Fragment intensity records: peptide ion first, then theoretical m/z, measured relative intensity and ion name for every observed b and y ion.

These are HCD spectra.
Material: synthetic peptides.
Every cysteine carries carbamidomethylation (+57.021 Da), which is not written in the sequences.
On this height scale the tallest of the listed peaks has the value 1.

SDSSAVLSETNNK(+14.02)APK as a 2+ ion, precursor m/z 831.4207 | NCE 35
203.066  0.36 b2
244.166  0.42 y2
290.098  0.21 b3
315.203  0.17 y3
448.167  0.45 b5
457.313  0.08 y4
547.236  0.23 b6
558.306  0.10 y10++
571.356  0.09 y5
643.359  0.05 y12++
685.399  0.07 y6
786.447  0.25 y7
915.489  0.21 y8
1002.521  1.00 y9
1115.605  0.93 y10
1214.674  0.42 y11

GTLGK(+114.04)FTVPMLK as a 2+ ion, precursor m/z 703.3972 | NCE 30
147.113  0.16 y1
159.076  0.05 b2
260.197  0.16 y2
329.182  0.03 b4
391.237  0.04 y3
488.290  1.00 y4
539.310  0.12 y8++
567.821  0.19 y9++
571.320  0.13 b5
587.359  0.12 y5
624.363  0.18 y10++
674.886  0.09 y11++
688.406  0.24 y6
718.388  0.08 b6
835.475  0.61 y7
918.504  0.19 b8
1077.613  0.11 y8
1134.634  0.29 y9
1146.598  0.08 b10
1247.718  0.04 y10

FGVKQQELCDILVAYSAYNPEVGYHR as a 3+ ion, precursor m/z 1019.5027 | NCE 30
175.119  0.16 y1
205.097  0.05 b2
304.166  0.04 b3
312.178  0.10 y2
409.214  0.03 b7++
429.217  0.12 y7++
432.261  0.02 b4
475.241  0.04 y3
486.238  0.02 y8++
532.263  0.26 y4
545.771  0.02 b9++
560.319  0.09 b5
567.770  0.03 y9++
603.289  0.77 y10++
631.331  0.21 y5
659.827  0.45 b11++
688.378  0.09 b6
716.369  0.29 b12++
728.336  0.07 y12++
760.374  0.06 y6
763.855  0.03 y13++
765.903  0.15 b13++
801.421  0.08 b14++
813.389  0.02 y14++
817.420  0.17 b7
857.426  1.00 y7
930.504  0.20 b8
971.469  0.51 y8
1090.535  0.03 b9
1120.544  0.02 y19++
1134.533  0.52 y9
1205.562  0.50 b10
1292.602  0.50 y11
1318.646  0.13 b11
1431.730  0.10 b12
1455.665  0.34 y12
1526.702  0.31 y13
1530.798  0.07 b13
1601.836  0.03 b14
1625.771  0.09 y14
1738.855  0.03 y15

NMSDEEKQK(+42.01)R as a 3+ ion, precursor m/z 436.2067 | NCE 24
175.119  0.02 y1
246.091  0.05 b2
301.193  0.02 y4++
345.224  0.02 y2
365.714  0.06 y5++
430.235  0.11 y6++
473.283  0.06 y3
487.749  0.31 y7++
531.265  1.00 y8++
596.785  0.19 y9++
601.378  0.02 y4
730.421  0.02 y5